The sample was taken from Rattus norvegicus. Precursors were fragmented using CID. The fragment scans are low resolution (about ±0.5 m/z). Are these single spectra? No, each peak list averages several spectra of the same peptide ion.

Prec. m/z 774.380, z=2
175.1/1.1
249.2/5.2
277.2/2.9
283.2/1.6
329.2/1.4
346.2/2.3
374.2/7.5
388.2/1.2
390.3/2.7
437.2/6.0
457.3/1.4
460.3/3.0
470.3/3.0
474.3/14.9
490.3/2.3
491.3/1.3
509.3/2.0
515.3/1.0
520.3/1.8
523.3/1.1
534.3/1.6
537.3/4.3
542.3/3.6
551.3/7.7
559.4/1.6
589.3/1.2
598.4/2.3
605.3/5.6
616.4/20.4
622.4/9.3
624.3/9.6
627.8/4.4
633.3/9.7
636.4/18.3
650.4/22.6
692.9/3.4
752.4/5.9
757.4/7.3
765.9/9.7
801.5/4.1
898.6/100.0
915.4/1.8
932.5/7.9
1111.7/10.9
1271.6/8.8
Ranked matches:
1. YLC[Carbamidomethyl]NVPGQPEDKK, secure, 99%
Chemical formula: C67H106N18O22S
Theoretical neutral mass: 1546.7450 Da
Bond coverage: 7 of 12
Protein: Long-chain fatty acid transport protein 5 (Slc27a5, Q9ES38)
Protein positions: 388-400
Protein's organism: Rattus norvegicus
Residues the ladder does not order: Y1-L2, G7-Q8, P9-E10, D11-K13
Interpreted peaks: {"249.2": "a2", "277.2": "b2", "390.3": "y3", "437.2": "b3", "490.3": "y9-H2O²⁺", "534.3": "b4-NH3", "551.3": "b4", "598.4": "y5-H2O", "616.4": "y5", "622.4": "a5", "633.3": "b5-NH3", "636.4": "y11²⁺", "650.4": "b5", "801.5": "y7", "898.6": "y8", "915.4": "b8-NH3", "932.5": "b8", "1111.7": "y10", "1271.6": "y11"}